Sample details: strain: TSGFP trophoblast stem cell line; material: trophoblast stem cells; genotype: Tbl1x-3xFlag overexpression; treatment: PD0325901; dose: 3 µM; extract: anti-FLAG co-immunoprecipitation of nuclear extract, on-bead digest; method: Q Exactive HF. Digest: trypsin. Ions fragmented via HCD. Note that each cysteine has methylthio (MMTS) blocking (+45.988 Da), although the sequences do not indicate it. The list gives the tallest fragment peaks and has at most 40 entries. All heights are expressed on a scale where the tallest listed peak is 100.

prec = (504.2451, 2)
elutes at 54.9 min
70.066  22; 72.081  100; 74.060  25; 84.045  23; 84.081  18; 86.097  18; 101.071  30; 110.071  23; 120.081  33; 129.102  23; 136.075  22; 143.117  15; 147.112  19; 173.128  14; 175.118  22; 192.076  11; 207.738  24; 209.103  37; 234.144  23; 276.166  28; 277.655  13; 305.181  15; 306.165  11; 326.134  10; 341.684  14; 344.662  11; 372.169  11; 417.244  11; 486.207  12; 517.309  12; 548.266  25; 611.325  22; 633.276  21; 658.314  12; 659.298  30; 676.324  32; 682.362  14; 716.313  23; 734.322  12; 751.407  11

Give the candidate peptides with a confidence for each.
(pyro)-QDVAGHIER
Conf.: 90%

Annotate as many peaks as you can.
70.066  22 n/a; 72.081  100 immonium V; 74.060  25 n/a; 84.045  23 a1; 84.081  18 n/a; 86.097  18 immonium L/I; 101.071  30 immonium Q; 110.071  23 immonium H; 120.081  33 n/a; 129.102  23 n/a; 136.075  22 n/a; 143.117  15 n/a; 147.112  19 n/a; 173.128  14 n/a; 175.118  22 y1; 192.076  11 n/a; 207.738  24 n/a; 209.103  37 n/a; 234.144  23 n/a; 276.166  28 n/a; 277.655  13 y4(2+); 305.181  15 n/a; 306.165  11 y5(2+); 326.134  10 b3; 341.684  14 y6(2+); 344.662  11 n/a; 372.169  11 n/a; 417.244  11 y3; 486.207  12 n/a; 517.309  12 n/a; 548.266  25 n/a; 611.325  22 y5; 633.276  21 n/a; 658.314  12 n/a; 659.298  30 n/a; 676.324  32 n/a; 682.362  14 y6; 716.313  23 n/a; 734.322  12 n/a; 751.407  11 n/a
Apparently also in the isolation window: AHYGGFTVQNEASK (3+, m/z 503.58): y1 147.11, b2 209.10, y2 234.14, y3 305.18, b3 372.17, b5 486.21, y5 548.27, b6 633.28, y6 676.32, b7 734.32